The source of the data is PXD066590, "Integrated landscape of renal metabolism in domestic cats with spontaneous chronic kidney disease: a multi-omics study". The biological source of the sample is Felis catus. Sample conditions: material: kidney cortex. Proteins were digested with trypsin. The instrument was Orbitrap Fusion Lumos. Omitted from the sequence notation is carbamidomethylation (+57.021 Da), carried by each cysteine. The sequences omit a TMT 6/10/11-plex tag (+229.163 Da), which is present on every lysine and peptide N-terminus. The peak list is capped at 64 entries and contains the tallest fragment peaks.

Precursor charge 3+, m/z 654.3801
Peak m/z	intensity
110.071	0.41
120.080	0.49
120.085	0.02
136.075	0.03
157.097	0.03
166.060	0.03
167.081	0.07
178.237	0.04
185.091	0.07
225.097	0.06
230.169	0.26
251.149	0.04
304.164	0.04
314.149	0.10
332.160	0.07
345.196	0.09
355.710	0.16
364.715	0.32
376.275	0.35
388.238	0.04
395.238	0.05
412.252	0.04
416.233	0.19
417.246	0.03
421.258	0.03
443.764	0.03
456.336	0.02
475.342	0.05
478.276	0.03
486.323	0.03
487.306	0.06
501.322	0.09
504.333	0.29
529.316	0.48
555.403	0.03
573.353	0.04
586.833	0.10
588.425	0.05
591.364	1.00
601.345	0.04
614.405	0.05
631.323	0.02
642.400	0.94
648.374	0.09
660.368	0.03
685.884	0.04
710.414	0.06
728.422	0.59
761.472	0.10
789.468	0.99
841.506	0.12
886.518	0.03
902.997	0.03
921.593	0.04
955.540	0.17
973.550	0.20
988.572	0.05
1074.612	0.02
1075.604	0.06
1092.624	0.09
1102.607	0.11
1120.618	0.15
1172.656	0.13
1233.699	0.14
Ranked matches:
1. DALLFPSFIHSQK (50%)
2. DAILFPSFIHSQK (50%)
Leucine and isoleucine cannot be told apart here.
Precursor neutral mass: 1960.118 Da
Peak identities for the leading candidate:
ion	m/z
y1	376.275
y2	504.333
y3	591.364
y4	728.422
y4(2+)	364.715
y5	841.506
y5(2+)	421.258
y6	988.572
y7	1075.604
y8	1172.656
y8(2+)	586.833
y9(2+)	660.368
y10(3+)	478.276
b1	345.196
b2	416.233
b3	529.316
b4	642.400
b5	789.468
b6	886.518
b7	973.550
b8	1120.618
b9	1233.699
b10(2+)	685.884
y2-H2O	486.323
y2-NH3	487.306
y3-H2O	573.353
y4-H2O	710.414
y4-H2O(2+)	355.710
y5-H2O(2+)	412.252
b7-H2O	955.540
b8-H2O	1102.607
a2	388.238
a3	501.322
a4	614.405
a5	761.472
a8	1092.624
p-H2O(3+)	648.374
int(PS-CO)	157.097
int(PS-H2O)	167.081
int(PS)	185.091
int(HS)	225.097
int(IH)	251.149
int(FPS-H2O)	314.149
int(FPS)	332.160
Imm-H	110.071
Imm-F	120.080
whole tag	230.169